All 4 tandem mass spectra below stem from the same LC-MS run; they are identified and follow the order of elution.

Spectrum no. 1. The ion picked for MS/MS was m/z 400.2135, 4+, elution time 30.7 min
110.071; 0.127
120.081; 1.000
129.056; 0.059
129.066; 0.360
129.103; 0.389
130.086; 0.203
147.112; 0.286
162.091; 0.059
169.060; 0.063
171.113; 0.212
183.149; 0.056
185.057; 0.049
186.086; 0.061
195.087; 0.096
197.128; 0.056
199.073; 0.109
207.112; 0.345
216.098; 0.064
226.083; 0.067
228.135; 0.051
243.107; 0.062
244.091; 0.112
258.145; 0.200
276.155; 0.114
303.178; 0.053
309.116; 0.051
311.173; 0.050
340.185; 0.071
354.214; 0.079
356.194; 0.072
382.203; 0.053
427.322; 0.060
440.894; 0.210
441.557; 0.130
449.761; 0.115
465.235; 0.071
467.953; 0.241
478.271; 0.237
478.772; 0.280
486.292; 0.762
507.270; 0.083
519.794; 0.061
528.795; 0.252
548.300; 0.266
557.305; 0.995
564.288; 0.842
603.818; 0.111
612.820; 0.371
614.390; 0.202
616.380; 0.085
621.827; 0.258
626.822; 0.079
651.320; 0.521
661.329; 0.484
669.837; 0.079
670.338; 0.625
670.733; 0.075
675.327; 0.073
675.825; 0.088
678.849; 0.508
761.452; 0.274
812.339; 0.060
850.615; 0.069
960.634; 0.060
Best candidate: IGANEGTGHFKPLEK, 99%
Order not shown by the fragments: I1-G2, P12-L13
Ion assignments:
ion	m/z
imm H	110.071
imm F	120.081
int. GA	129.066
y1-H2O	129.103
y1-NH3	130.086
y1	147.112
b2	171.113
int. AN	186.086
int. GH	195.087
int. GTG	216.098
int. NE-H2O	226.083
int. GAN	243.107
int. NE	244.091
y2-H2O	258.145
y2	276.155
int. PLE	340.185
b4	356.194
y7^2	449.761
y8^2	478.271
y8^2+i	478.772
y4	486.292
y9-H2O^2	519.794
y9^2	528.795
y10-H2O^2	548.300
y10^2	557.305
y11-H2O^2	612.820
y5	614.390
y11^2	621.827
y12-H2O^2	669.837
y12-NH3^2	670.338
y12^2	678.849
y6	761.452

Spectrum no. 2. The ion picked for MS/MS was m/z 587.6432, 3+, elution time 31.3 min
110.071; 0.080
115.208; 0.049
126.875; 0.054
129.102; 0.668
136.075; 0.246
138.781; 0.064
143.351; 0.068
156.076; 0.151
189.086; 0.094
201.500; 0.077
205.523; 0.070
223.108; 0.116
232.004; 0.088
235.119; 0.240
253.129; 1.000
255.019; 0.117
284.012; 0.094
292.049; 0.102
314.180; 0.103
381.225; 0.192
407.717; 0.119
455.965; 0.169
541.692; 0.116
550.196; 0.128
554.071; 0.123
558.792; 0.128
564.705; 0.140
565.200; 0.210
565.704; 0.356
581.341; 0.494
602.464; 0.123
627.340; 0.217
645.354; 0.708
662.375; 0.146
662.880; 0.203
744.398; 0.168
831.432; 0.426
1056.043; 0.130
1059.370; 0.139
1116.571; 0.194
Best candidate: KQSTISPSTSYSLKPH, 90%
Order not shown by the fragments: K1-S6, P7-T9, S12-L13
Ion assignments:
ion	m/z
imm H	110.071
imm Y	136.075
y1	156.076
int. ST	189.086
y2-H2O	235.119
y2	253.129
b6-H2O^2	314.180
y3	381.225
y10^2	558.792
y5	581.341
b6-H2O	627.340
b6	645.354
y6	744.398
y7	831.432
y10	1116.571

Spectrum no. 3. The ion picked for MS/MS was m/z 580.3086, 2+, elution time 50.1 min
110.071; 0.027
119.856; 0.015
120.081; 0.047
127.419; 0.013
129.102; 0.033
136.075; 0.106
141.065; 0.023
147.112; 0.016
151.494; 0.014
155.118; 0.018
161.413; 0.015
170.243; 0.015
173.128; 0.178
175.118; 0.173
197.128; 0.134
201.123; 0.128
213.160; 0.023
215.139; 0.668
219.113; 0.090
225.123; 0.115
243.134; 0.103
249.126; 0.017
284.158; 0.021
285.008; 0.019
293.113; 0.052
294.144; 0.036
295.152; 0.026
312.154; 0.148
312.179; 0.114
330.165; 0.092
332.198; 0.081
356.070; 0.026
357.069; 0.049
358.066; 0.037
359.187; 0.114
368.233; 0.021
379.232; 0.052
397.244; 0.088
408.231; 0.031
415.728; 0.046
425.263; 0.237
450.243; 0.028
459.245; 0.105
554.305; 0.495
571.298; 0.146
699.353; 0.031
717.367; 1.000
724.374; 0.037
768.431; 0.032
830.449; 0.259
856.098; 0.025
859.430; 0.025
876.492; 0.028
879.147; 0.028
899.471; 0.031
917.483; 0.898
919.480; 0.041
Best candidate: ELSLYELHR, 99%
Order not shown by the fragments: E1-L2
Ion assignments:
ion	m/z
imm H	110.071
imm Y	136.075
int. LS-CO	173.128
y1	175.118
int. LS	201.123
a2	215.139
b2-H2O	225.123
b2	243.134
int. YE	293.113
y2-NH3	295.152
b3-H2O	312.154
y2	312.179
b3	330.165
y5^2	359.187
y3-NH3	408.231
y6^2	415.728
y3	425.263
y7-H2O^2	450.243
y7^2	459.245
y4	554.305
precursor-H2O^2	571.298
y5-H2O	699.353
y5	717.367
y6	830.449
y7-H2O	899.471
y7	917.483

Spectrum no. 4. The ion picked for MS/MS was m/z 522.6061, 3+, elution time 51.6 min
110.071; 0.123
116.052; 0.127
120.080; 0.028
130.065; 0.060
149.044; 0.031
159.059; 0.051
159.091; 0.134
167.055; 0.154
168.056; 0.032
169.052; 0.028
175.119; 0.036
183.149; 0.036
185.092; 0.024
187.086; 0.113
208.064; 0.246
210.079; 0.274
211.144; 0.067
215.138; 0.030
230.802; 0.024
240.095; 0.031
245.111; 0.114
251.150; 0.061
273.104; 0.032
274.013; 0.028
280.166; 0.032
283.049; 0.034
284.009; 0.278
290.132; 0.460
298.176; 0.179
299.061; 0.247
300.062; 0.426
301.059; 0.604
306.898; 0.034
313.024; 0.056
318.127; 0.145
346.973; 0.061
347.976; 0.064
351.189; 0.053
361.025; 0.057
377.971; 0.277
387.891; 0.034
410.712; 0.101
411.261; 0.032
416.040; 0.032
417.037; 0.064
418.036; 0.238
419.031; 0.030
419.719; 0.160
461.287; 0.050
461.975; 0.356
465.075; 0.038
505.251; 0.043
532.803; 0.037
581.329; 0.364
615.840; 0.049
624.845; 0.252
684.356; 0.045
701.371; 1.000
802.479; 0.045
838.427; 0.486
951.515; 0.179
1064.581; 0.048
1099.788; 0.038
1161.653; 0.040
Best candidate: MWSPLIHPVGWSR, 99%
Order not shown by the fragments: M1-W2, P8-V9, G10-S12
Ion assignments:
ion	m/z
imm H	110.071
imm W	159.091
y1	175.119
int. PL-CO	183.149
int. SP	185.092
int. PL	211.144
int. IH	251.150
int. SPL-H2O	280.166
a2	290.132
int. SPL	298.176
b2	318.127
y6^2	351.189
y10^3	387.891
y7-H2O^2	410.712
int. SPLI	411.261
y7^2	419.719
int. PLIH	461.287
y4	505.251
y9^2	532.803
y10^2	581.329
y11-H2O^2	615.840
y11^2	624.845
y6	701.371
y7	838.427
y8	951.515
y10	1161.653

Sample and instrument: The specimen is from Homo sapiens. Dissociation method: HCD.